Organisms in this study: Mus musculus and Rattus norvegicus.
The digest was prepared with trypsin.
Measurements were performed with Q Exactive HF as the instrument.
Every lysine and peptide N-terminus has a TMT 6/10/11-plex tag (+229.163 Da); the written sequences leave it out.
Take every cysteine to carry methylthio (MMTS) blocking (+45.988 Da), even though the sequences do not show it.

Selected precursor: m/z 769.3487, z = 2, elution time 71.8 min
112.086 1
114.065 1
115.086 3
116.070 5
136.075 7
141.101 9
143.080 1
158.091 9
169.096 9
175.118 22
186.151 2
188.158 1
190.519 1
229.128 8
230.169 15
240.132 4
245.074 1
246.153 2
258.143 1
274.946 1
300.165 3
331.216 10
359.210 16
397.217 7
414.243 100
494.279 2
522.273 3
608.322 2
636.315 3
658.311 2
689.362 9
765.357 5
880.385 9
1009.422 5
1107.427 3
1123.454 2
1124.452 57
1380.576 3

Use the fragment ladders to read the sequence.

Neutral precursor mass: 1536.683 Da, from m/z 769.3487 at charge 2+.

y series from the C-terminal end, starting value H2O + H+ (19.018):
y1 175.118: +156.100 = R
y2 246.153: +71.035 = A
y4 414.243: +168.090 = maybe A + P; order not shown
y6 658.311: +244.068 = maybe D + E; order not shown
Step from the last y ion to MH+: 879.38 = a gap of unknown composition

With a proton (1.007) as the starting point, the b ladder from the N-terminus reads:
b1 359.210: +358.203 = E with the terminal +229.16
b2 522.273: +163.063 = Y
b3 636.315: +114.042 = N
b4 765.357: +129.042 = E
b5 880.385: +115.028 = D
b6 1009.422: +129.037 = E
b7 1124.452: +115.030 = D

Partial sequence: EYNEDED<gap 168.090>AR.

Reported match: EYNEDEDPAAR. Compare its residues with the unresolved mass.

168.090 = PA (calculated 168.090)
The peptide's calculated mass is 1536.690 Da.

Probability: 99%
What each peak is:
112.086,imm R-NH3
115.086,int(AA-CO)
136.075,imm Y
141.101,int(PA-CO)
143.080,int(AA)
158.091,y1-NH3
169.096,int(PA)
175.118,y1
229.128,y2-NH3
230.169,intact tag
240.132,int(PAA)
245.074,int(ED)
246.153,y2
300.165,y3-NH3
331.216,a1
359.210,b1
397.217,y4-NH3
414.243,y4
494.279,a2
522.273,b2
608.322,a3
636.315,b3
658.311,y6
765.357,b4
880.385,b5
1009.422,b6
1107.427,b7-NH3
1124.452,b7